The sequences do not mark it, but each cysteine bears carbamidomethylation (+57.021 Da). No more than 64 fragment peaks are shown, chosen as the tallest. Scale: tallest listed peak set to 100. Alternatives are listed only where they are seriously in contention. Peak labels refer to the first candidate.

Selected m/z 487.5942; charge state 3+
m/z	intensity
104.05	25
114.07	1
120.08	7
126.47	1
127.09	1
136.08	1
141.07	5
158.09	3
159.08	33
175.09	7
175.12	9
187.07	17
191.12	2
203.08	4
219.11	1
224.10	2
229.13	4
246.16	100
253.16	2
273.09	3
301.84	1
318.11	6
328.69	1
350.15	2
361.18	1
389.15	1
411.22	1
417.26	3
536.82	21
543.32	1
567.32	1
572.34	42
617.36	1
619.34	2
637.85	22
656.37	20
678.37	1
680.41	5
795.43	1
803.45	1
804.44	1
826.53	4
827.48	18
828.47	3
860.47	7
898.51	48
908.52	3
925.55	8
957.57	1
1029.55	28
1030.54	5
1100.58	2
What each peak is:
- imm. M, 104.05
- imm. F, 120.08
- y1-NH3, 158.09
- a2, 159.08
- int(AM-CO), 175.09
- y1, 175.12
- b2, 187.07
- int(AF-CO), 191.12
- int(AM), 203.08
- int(AF), 219.11
- y2-NH3, 229.13
- y2, 246.16
- b3, 318.11
- y6²⁺, 328.69
- int(MAF), 350.15
- y3, 361.18
- b4, 389.15
- int(PVVD), 411.22
- int(FLR), 417.26
- y9²⁺, 536.82
- y10²⁺, 572.34
- y11²⁺, 637.85
- y6, 656.37
- y8-NH3, 908.52
- y8, 925.55
- b10, 1100.58
Proposed sequence: DAMAFLRPVVDAR
Probability correct: 0.99
Matched intensity: 70%
Backbone bonds with an ion: 8 of 12
Protein match: Cytochrome P450 monooxygenase (SMACR_07675, A0A8S8ZVN8)
Protein positions: 256-268

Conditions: The sample was obtained from Sordaria macrospora. Sample conditions: strain: R19027 (wild type); genotype: wild type; genome: PRJNA391581; material: mycelium; time: 7 days; medium: BMM liquid medium; method: trypsin digestion, pH 8. Proteins were subjected to digestion with trypsin.